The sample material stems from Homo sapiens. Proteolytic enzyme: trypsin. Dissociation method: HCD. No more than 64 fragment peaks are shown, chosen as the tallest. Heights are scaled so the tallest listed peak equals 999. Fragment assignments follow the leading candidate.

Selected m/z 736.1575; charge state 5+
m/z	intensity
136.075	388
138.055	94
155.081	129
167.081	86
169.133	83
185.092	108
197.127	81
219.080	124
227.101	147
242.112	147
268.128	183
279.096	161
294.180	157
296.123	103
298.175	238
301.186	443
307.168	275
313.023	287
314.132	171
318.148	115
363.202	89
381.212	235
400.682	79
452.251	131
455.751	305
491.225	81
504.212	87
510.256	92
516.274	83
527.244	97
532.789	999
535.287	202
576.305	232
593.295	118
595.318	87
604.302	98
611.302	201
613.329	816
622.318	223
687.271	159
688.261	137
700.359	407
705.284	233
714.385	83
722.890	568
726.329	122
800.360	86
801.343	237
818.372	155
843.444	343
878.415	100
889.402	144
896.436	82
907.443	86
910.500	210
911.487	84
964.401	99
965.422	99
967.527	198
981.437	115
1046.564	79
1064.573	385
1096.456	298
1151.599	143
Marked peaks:
Imm-Y 136.075
b2-CH4SO 155.081
int SP-H2O 167.081
int PV-CO 169.133
int SP 185.092
int PV 197.127
b2 219.080
int PE 227.101
int PGS 242.112
int YD 279.096
int PPV 294.180
int PES-H2O 296.123
int PVT 298.175
y3 301.186
y7++ 307.168
int PES 314.132
b3 318.148
int SPPV 381.212
int PGPLS 452.251
y10++ 455.751
b5 504.212
int PESPV 510.256
y6 516.274
int PSTPGS 527.244
y12++ 532.789
int PGSPPV 535.287
y13++ 576.305
y7-H2O 595.318
int PESPVT 611.302
y7 613.329
b7-H2O 687.271
b7-NH3 688.261
y8 700.359
b7 705.284
y16-NH3++ 714.385
y16++ 722.890
b8-H2O 800.360
b8-NH3 801.343
b8 818.372
y19++ 843.444
y10 910.500
b9-NH3 964.401
y11 967.527
b9 981.437
y12-H2O 1046.564
y12 1064.573
b10 1096.456
y13 1151.599
Putative peptide: AM(ox)VADNSLYDPESPVTPSTPGSPPVSPGPLSPGGTPGK
P(correct): 0.90
Alternatives: none close
PTMs: oxidation on M2; Chemical formula: C160H250N40O57S; Calculated monoisotopic mass: 3675.7614 Da; Source protein: RELT-like protein 1 (RELL1, Q8IUW5); Residues: 136-173; Residues whose order the peaks leave open: A1-M2, A4-D5, N6-S7, P11-T19, P20-S22, P23-V25, P29-L30, G33-T35, P36-K38